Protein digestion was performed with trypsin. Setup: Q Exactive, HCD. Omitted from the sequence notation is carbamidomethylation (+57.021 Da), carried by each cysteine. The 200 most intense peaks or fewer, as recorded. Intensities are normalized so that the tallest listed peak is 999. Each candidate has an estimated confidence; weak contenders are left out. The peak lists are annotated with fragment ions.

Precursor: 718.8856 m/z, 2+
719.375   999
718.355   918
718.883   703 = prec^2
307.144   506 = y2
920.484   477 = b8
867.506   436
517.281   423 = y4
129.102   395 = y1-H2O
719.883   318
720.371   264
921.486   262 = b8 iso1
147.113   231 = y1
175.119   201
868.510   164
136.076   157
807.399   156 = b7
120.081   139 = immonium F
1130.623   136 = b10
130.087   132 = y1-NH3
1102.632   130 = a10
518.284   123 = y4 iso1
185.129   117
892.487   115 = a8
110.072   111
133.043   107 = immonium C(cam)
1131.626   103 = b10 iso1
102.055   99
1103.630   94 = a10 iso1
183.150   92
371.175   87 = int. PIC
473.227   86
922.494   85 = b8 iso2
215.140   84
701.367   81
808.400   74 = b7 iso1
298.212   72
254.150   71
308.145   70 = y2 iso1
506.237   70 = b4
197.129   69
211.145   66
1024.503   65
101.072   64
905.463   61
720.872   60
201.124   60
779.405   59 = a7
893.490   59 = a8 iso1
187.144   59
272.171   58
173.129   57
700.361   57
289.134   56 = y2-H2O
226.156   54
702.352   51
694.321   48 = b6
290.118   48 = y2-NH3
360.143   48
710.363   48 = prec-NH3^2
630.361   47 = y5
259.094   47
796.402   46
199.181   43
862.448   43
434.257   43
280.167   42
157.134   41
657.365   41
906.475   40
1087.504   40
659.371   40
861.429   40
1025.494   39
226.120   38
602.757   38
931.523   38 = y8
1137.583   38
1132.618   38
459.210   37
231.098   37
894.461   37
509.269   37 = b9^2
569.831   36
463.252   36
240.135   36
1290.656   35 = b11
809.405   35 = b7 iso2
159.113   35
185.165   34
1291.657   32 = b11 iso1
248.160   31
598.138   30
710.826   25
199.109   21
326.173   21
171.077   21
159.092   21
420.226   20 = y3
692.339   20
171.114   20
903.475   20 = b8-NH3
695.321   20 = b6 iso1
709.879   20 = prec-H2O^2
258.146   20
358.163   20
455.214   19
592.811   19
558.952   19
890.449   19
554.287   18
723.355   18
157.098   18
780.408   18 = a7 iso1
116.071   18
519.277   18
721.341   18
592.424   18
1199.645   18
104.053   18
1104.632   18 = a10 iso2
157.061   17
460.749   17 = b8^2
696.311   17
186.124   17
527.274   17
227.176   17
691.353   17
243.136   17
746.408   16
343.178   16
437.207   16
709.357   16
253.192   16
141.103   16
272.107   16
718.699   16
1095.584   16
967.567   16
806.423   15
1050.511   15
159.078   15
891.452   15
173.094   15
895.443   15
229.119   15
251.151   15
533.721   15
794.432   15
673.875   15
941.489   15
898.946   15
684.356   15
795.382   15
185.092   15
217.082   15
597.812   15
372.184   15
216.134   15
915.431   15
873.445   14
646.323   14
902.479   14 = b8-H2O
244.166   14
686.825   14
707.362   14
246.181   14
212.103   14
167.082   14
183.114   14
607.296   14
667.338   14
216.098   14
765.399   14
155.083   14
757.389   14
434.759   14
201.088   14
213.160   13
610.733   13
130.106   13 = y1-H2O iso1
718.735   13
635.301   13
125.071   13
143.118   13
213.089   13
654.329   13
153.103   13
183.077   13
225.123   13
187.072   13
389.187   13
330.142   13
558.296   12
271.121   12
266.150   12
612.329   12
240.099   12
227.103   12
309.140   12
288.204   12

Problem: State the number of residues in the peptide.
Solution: Its length is 12 residues.

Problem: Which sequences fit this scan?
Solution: SRFDTSILPICK - 99%

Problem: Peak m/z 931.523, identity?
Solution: The ion at m/z 931.523 is y8, corresponding to the last 8 residues (TSILPICK), charge 1+.

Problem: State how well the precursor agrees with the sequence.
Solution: The mass error is +5.1 ppm, as the calculated m/z is 718.8819.

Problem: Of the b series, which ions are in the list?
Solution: b4, b6, b7, b8, b9, b10 and b11.